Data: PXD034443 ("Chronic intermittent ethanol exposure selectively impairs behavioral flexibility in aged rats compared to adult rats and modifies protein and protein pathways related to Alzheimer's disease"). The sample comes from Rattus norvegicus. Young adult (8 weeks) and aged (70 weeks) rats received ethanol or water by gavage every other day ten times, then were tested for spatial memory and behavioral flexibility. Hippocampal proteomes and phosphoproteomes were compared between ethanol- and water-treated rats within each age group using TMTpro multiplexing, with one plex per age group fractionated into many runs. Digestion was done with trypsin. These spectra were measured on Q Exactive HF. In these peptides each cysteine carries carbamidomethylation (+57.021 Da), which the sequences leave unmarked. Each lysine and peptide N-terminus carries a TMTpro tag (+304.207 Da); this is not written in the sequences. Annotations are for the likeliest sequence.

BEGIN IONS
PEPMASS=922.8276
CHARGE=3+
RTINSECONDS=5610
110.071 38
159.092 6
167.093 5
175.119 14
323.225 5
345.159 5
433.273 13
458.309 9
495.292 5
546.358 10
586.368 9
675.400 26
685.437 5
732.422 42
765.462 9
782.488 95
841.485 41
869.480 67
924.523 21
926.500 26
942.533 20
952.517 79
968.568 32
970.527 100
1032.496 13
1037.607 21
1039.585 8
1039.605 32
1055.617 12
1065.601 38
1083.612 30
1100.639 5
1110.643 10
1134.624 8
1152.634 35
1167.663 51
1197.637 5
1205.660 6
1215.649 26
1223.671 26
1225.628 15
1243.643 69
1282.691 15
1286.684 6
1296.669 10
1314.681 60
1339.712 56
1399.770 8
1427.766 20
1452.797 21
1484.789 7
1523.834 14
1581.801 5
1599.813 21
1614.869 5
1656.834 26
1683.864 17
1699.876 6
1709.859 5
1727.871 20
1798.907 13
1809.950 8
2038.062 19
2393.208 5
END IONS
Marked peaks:
175.119 → y1 +R
458.309 → y4 +GLI
586.368 → y5 +Q
685.437 → y6 +V
782.488 → y7 +P
968.568 → y8 +W
1039.605 → y9 +A
1110.643 → y10 +A
1167.663 → y11 +G
1282.691 → y12 +D
1339.712 → y13 +G
1452.797 → y14 +L
1523.834 → y15 +A
1683.864 → y16 +C
433.273 → b1 +Q
546.358 → b2 +I
675.400 → b3 +E
732.422 → b4 +G
869.480 → b5 +H
970.527 → b6 +T
1083.612 → b7 +I
1243.643 → b8 +C
1314.681 → b9 +A
1427.766 → b10 +L
1484.789 → b11 +G
1599.813 → b12 +D
1656.834 → b13 +G
1727.871 → b14 +A
1798.907 → b15 +A
765.462 → y7-NH3
952.517 → b6-H2O
1065.601 → b7-H2O
1225.628 → b8-H2O
1581.801 → b12-H2O
1709.859 → b14-H2O
841.485 → a5
942.533 → a6
1055.617 → a7
1215.649 → a8
1286.684 → a9
1399.770 → a10
1699.876 → a14
345.159 → ICA internal
495.292 → PVQGL internal
110.071 → Imm-H
159.092 → Imm-W
Proposed peptide: QIEGHTICALGDGAAWPVQGLIR
Confidence: high
Modified residues: only the fixed ones
Chemical formula: C116[13C]7H197N33[15N]2O35S
Theoretical neutral mass: 2765.4608 Da
Explained intensity: 84%
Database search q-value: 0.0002
Protein match: NADH dehydrogenase [ubiquinone] flavoprotein 1, mitochondrial (Ndufv1, A0A8I6ALF5)
Location: 418-440
Taxon: Rattus norvegicus
Neutral mass: 2765.461 Da